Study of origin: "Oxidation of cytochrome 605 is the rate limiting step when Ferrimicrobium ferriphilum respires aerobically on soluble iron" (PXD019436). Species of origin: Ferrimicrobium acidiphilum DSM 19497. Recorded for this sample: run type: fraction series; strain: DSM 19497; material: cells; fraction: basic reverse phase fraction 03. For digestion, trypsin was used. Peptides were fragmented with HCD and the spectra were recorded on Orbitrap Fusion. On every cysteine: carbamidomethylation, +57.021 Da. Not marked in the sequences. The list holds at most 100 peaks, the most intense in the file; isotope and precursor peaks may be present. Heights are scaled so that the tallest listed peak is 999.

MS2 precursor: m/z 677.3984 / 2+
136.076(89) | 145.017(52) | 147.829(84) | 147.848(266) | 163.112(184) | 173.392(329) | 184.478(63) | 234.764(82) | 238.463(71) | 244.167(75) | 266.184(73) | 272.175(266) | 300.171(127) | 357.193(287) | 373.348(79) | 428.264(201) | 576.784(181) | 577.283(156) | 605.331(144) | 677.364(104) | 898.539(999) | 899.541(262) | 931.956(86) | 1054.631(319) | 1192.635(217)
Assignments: 898.539 [y8], 1054.631 [y10], 357.193 [b3], 272.175 [a2], 899.541 [y8 13C], 300.171 [b2]
Potential peptides:
1. WLGVPVVQVTQK (prob. 90%)
Calculated mass: 1352.7816 Da; Mass error: +0.5 ppm; Bond coverage: 3 of 11; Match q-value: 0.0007; Species: Ferrimicrobium acidiphilum; Residues whose order the peaks leave open: W1-L2, P5-K12